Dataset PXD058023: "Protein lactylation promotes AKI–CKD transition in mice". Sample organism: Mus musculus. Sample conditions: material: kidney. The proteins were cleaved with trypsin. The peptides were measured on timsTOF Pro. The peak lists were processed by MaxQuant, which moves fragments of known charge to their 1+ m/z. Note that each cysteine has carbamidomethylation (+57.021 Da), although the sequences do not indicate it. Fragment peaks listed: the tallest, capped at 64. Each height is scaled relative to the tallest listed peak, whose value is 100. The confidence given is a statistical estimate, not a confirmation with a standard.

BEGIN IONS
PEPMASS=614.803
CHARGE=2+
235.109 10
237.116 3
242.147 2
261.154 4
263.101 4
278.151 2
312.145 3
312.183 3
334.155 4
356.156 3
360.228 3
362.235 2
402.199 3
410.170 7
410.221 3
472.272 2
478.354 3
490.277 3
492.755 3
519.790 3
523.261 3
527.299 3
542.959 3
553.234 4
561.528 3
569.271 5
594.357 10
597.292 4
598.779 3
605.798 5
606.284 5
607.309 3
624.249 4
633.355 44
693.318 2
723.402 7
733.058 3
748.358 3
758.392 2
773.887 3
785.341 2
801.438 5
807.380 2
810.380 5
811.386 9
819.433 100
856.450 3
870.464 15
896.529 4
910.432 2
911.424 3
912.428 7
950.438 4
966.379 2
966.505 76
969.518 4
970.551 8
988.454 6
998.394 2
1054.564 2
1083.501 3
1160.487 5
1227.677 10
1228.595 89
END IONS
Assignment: DFFWK(+86.04)TGNK
Posterior probability: 0.90
Modifications: hydroxyisobutyrylation on K5; Molecular formula: C59H81N13O16; Theoretical neutral mass: 1227.5924 Da; Species: Mus musculus
Labelled peaks: [(235.109, "a2"), (261.154, "y2"), (263.101, "b2"), (334.155, "internal FW"), (402.199, "y4-NH3"), (410.170, "b3"), (410.221, "y6^2"), (605.798, "p-H2O^2"), (606.284, "p-NH3^2"), (633.355, "y5"), (810.380, "b5"), (819.433, "y6"), (911.424, "b6"), (950.438, "b7-H2O"), (966.505, "y7"), (1228.595, "p")]